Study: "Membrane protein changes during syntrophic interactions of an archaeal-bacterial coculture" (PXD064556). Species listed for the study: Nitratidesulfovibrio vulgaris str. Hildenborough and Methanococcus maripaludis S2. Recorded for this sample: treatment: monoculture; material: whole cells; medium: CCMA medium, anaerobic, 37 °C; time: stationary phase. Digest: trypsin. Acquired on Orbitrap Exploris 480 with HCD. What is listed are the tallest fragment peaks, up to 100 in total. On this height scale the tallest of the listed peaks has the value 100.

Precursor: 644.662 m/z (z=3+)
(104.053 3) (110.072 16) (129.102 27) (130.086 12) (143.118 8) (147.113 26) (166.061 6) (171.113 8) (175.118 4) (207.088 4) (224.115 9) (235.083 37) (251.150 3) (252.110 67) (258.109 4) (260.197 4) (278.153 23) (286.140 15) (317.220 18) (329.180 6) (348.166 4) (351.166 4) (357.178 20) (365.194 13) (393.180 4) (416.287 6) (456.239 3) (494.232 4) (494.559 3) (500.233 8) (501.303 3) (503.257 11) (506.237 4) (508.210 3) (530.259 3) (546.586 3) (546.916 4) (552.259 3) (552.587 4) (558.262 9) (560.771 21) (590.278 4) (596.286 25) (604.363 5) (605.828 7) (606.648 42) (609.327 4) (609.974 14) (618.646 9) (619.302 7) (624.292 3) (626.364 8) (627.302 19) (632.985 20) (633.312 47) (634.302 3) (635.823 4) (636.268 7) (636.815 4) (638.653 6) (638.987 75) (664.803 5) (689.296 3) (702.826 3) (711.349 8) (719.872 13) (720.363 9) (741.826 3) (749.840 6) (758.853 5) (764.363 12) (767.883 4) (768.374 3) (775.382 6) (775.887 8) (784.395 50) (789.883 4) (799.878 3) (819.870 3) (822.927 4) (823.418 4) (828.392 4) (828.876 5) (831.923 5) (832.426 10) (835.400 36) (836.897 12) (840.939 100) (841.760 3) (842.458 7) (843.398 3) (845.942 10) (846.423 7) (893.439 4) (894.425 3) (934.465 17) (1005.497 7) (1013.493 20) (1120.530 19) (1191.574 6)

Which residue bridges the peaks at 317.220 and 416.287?
The gap is 99.067, which matches valine (V), residue mass 99.068.

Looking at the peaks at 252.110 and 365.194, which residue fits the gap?
The match is leucine or isoleucine (L/I): gap 113.084, residue mass 113.084.

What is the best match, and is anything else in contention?
NHLENNPRDTHSTVGLK 99%

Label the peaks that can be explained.
110.07: imm. H | 129.10: y1-H2O | 130.09: y1-NH3 | 143.12: internal GL-CO | 147.11: y1 | 171.11: internal GL | 224.12: a2 | 235.08: b2-NH3 | 251.15: internal HL | 252.11: b2 | 260.20: y2 | 317.22: y3 | 348.17: b3-NH3 | 357.18: internal LEN | 365.19: b3 | 416.29: y4 | 494.23: b4 | 590.28: b5-H2O | 596.29: b10^2 | 604.36: y6 | 605.83: y11^2 | 606.65: y16^3 | 638.65: parent-H2O^3 | 638.99: parent-NH3^3 | 664.80: b11^2 | 711.35: y13-NH3^2 | 719.87: y13^2 | 749.84: b13-H2O^2 | 758.85: b13^2 | 775.38: y14-H2O^2 | 775.89: y14-NH3^2 | 784.40: y14^2 | 799.88: b14-NH3^2 | 828.39: b15-NH3^2 | 831.92: y15-H2O^2 | 832.43: y15-NH3^2 | 836.90: b15^2 | 840.94: y15^2 | 842.46: y8 | 893.44: b16^2 | 1191.57: b10